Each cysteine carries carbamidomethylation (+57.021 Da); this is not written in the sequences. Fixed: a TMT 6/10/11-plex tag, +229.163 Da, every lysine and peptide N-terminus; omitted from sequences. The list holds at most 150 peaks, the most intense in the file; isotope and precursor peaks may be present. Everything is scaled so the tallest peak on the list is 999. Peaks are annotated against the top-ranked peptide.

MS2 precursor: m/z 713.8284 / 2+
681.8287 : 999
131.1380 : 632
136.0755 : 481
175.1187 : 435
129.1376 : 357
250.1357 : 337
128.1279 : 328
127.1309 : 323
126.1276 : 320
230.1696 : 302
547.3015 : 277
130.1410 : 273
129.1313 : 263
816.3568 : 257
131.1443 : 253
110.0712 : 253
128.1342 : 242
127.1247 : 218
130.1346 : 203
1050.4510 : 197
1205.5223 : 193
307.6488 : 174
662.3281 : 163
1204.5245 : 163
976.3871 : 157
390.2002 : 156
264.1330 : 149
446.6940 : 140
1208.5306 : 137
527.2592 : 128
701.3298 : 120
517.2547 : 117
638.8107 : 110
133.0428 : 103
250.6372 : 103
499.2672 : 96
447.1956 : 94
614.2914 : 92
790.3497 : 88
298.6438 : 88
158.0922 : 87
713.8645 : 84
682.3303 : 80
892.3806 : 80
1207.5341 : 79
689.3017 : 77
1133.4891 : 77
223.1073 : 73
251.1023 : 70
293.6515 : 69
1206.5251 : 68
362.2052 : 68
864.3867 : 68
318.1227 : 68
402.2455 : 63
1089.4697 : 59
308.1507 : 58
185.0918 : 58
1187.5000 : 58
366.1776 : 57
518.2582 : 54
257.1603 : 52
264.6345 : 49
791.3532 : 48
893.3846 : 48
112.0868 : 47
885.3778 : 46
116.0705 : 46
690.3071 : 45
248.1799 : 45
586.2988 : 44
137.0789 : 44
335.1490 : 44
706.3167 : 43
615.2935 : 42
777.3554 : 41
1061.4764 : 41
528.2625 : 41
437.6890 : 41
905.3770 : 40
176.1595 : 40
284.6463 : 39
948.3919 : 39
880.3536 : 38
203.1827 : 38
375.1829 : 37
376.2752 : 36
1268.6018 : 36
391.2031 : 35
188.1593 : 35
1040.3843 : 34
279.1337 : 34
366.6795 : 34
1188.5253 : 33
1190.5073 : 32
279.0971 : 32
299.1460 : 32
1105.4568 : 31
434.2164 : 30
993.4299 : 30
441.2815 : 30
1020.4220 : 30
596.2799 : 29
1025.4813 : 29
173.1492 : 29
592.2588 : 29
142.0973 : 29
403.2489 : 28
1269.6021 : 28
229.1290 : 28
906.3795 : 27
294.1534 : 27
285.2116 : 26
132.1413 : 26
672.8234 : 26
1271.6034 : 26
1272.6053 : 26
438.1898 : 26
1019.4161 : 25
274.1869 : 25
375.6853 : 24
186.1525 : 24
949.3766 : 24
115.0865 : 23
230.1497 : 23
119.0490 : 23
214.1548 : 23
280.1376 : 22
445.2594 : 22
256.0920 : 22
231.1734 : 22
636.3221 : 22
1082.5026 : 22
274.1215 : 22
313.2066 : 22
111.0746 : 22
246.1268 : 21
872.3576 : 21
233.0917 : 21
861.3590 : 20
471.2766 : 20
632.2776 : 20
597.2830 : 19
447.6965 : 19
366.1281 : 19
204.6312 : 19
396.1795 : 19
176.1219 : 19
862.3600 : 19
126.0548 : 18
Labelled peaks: y1 +R at 175.1187; y2 +V at 274.1869; y4 +CI at 547.3015; y5 +D at 662.3281; y6 +D at 777.3554; y7 +S at 864.3867; y8 +E at 993.4299; y9 +G at 1050.4510; b6 at 880.3536; b7 +C at 1040.3843; y1-NH3 at 158.0922; y2-NH3 at 257.1603; b3-CH4SO at 499.2672; b4-CH4SO at 586.2988; b5-CH4SO at 701.3298; b6-CH4SO at 816.3568; b7-CH4SO at 976.3871; b8-CH4SO at 1089.4697; prec-CH4SO++ at 681.8287; Imm-R-NH3 at 112.0868; Imm-C(cam) at 133.0428; tag ion at 230.1696; tag reporter at 126.1276; tag reporter at 127.1247; tag reporter at 127.1309; tag reporter at 128.1279; tag reporter at 128.1342; tag reporter at 129.1313; tag reporter at 129.1376; tag reporter at 130.1346; tag reporter at 130.1410; tag reporter at 131.1380; tag reporter at 131.1443; tag reporter iso1 at 132.1413; y1 iso1 at 176.1219; tag ion iso1 at 231.1734; prec-CH4SO++ iso1 at 682.3303
Possible identities:
* M[Oxidation]GESDDCIVR - very high
Molecular formula: C53[13C]4H96N15[15N]O22S2 | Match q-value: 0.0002 | Measured neutral mass: 1425.642 Da | Residues whose order the peaks leave open: none

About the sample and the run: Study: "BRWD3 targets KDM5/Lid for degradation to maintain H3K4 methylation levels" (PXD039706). Sampled organism(s): Drosophila melanogaster. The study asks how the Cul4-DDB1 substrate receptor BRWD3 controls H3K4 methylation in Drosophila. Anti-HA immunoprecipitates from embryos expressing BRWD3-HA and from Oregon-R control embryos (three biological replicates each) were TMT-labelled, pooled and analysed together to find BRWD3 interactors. Sample conditions: material: embryos; time: 18-24 h after egg laying; extract: anti-HA immunoprecipitation; mixed conditions: BRWD3-HA IP and Oregon-R control IP, 3 replicates each. Protein cleavage by trypsin. Fragmentation by HCD; spectra measured on Orbitrap Fusion.